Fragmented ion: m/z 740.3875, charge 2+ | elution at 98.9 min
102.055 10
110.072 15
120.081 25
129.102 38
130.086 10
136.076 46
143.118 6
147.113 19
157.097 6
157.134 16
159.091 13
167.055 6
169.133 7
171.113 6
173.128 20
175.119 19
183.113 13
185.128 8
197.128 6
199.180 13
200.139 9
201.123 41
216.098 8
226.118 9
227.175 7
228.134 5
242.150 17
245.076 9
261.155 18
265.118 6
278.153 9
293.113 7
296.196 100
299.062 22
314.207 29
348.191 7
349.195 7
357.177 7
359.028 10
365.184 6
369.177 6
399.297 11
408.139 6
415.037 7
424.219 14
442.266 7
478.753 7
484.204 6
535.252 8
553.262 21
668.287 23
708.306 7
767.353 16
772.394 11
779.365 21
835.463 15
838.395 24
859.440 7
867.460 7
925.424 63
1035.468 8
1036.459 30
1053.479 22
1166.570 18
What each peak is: 296.196 = b3-18 | 925.424 = y8 | 136.076 = immonium Y | 201.123 = b2 | 129.102 = y1-18 | 1036.459 = y9-17 | 314.207 = b3 | 838.395 = y7 | 668.287 = y5 | 1053.479 = y9 | 553.262 = y4 | 173.128 = a2 | 147.113 = y1 | 1166.570 = y10 | 261.155 = y2 | 242.150 = internal LQ | 767.353 = y6 | 424.219 = y3 | 199.180 = internal LL-28 | 183.113 = b2-18 | 130.086 = y1-17 | 102.055 = immonium E | 245.076 = internal DE | 1035.468 = y9-18 | 216.098 = internal QS | 535.252 = y4-18 | 293.113 = internal EY | 227.175 = internal LL | 442.266 = internal SLLQ | 171.113 = internal AV | 408.139 = internal DEY | 265.118 = internal EY-28 | 143.118 = internal AV-28
Top candidate: LSLLQSAVDEYNK
Probability correct: 99%
Formula: C65H106N16O23
Theoretical neutral mass: 1478.7617 Da
Error: -0.8 ppm
Share of listed intensity explained: 68%
Backbone bonds with an ion: 11 of 12
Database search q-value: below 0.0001
Taxon: Dicentrarchus labrax
Neutral mass: 1478.760 Da
Stretches of unproven order: L1-S2

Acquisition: Organism of origin: Dicentrarchus labrax. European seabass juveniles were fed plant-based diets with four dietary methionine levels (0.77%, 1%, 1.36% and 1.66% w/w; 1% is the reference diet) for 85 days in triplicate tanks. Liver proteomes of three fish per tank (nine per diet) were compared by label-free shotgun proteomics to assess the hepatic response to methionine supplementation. Experimental condition: material: liver; time: 85 days of feeding. Protease for the digest: trypsin. Instrument | Q Exactive.